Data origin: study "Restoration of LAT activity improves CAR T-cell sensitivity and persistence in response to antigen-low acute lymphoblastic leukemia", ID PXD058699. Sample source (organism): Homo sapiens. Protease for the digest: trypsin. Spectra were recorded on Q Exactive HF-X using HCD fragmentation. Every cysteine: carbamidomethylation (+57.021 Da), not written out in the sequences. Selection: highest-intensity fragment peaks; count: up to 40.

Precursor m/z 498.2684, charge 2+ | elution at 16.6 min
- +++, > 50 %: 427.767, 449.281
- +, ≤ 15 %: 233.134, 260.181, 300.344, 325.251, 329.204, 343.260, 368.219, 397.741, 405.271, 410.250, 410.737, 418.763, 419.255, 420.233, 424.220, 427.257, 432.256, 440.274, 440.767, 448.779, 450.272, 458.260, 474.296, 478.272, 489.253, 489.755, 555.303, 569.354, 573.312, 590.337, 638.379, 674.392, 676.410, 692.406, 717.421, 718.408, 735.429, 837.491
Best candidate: R(+6)PS(ph)PER(+6)R(+6)
Probability: 0.90
Formula: C18[13C]18H65N16O14P | Monoisotopic mass: 994.5208 Da | Mass error: +1.5 ppm | Intensity explained: 47% | Bonds covered: 3 of 6 | From protein: Protein CBFA2T2 (CBFA2T2, O43439) | Residues: 235-241 | Taxon: Homo sapiens | Residues the ladder does not order: R1-P2, P4-E5
Fragment matches:
260.18 b2
325.25 y2-H2O
329.20 b3-H3PO4
343.26 y2
368.22 y6-H3PO4++
449.28 parent-H3PO4++
489.25 parent-H2O++
489.76 parent-NH3++
555.30 b5-H3PO4
569.35 y4
638.38 y5-H3PO4
717.42 b6-H3PO4
735.43 y6-H3PO4